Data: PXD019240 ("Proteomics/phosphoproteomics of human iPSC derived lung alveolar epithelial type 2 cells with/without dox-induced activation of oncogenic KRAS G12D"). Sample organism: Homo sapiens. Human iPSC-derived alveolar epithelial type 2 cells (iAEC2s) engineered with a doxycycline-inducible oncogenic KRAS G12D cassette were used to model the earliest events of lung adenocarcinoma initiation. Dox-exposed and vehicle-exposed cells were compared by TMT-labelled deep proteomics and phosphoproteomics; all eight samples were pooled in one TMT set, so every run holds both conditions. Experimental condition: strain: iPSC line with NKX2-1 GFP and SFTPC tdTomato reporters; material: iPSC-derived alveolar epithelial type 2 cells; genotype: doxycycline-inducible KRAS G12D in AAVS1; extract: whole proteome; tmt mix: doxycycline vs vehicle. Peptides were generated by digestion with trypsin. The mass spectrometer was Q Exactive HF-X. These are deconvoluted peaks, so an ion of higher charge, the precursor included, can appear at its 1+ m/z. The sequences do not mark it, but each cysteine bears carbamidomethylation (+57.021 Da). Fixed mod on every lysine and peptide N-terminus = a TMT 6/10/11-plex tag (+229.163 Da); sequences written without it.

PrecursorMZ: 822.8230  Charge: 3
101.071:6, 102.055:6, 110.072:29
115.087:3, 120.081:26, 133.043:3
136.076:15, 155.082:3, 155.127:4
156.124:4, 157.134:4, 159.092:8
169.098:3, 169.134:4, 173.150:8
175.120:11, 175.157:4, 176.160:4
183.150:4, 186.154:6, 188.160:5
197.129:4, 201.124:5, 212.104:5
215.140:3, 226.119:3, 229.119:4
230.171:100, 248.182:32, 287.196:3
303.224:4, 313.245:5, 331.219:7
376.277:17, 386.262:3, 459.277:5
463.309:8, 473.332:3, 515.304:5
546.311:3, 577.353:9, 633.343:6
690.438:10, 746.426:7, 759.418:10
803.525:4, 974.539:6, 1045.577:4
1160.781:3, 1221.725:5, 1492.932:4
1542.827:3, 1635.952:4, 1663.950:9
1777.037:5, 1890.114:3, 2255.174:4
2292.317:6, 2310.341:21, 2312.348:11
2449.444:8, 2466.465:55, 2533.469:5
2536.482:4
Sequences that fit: {"TQSSLVEAFNKILNSK": "99%"}
Modified residues: only the fixed ones
Backbone bonds with an ion: 13 of 15
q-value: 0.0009
Taxon: Homo sapiens
Observed mass: 2465.447 Da
Order not fixed by the main ion series: V6-E7, F9-N10
Ion assignments:
101.071:6 "Q immonium", 102.055:6 "E immonium", 110.072:29 "?"
115.087:3 "?", 120.081:26 "F immonium", 133.043:3 "?"
136.076:15 "?", 155.082:3 "?", 155.127:4 "?"
156.124:4 "?", 157.134:4 "?", 159.092:8 "?"
169.098:3 "?", 169.134:4 "?", 173.150:8 "?"
175.120:11 "?", 175.157:4 "?", 176.160:4 "?"
183.150:4 "?", 186.154:6 "?", 188.160:5 "?"
197.129:4 "?", 201.124:5 "?", 212.104:5 "?"
215.140:3 "?", 226.119:3 "?", 229.119:4 "?"
230.171:100 "whole tag", 248.182:32 "?", 287.196:3 "?"
303.224:4 "a1", 313.245:5 "?", 331.219:7 "b1"
376.277:17 "y1", 386.262:3 "?", 459.277:5 "b2"
463.309:8 "y2", 473.332:3 "?", 515.304:5 "?"
546.311:3 "b3", 577.353:9 "y3", 633.343:6 "b4"
690.438:10 "y4", 746.426:7 "b5", 759.418:10 "?"
803.525:4 "y5", 974.539:6 "b7", 1045.577:4 "b8"
1160.781:3 "y6", 1221.725:5 "?", 1492.932:4 "y9"
1542.827:3 "?", 1635.952:4 "a11", 1663.950:9 "b11"
1777.037:5 "b12", 1890.114:3 "b13", 2255.174:4 "?"
2292.317:6 "?", 2310.341:21 "?", 2312.348:11 "?"
2449.444:8 "?", 2466.465:55 "p", 2533.469:5 "?"
2536.482:4 "?"